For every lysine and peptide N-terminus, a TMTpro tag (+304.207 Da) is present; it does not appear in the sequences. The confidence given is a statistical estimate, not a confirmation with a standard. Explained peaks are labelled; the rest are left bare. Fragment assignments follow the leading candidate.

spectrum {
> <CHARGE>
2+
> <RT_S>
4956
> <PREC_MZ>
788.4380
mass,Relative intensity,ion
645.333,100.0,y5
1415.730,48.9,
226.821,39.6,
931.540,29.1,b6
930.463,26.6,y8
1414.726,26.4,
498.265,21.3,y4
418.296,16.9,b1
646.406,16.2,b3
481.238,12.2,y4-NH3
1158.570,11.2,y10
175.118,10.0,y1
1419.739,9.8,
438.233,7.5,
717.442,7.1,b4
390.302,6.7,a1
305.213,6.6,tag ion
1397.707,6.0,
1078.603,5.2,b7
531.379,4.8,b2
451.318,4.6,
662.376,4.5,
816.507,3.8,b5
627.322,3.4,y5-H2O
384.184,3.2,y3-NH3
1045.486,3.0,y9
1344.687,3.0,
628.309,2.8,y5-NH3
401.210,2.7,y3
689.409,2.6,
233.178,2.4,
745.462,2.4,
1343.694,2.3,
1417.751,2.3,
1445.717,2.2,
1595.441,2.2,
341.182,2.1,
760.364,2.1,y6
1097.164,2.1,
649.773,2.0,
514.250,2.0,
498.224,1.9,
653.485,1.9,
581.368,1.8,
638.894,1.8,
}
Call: ILDAVDFPPER, 99%
Calculated mass: 1574.8629 Da
Intensity explained: 62%
Backbone bonds with an ion: 9 of 10
Measured neutral mass: 1574.861 Da
Stretches of unproven order: P9-E10

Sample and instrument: The proteins had been digested by trypsin. Which instrument? Orbitrap Fusion Lumos.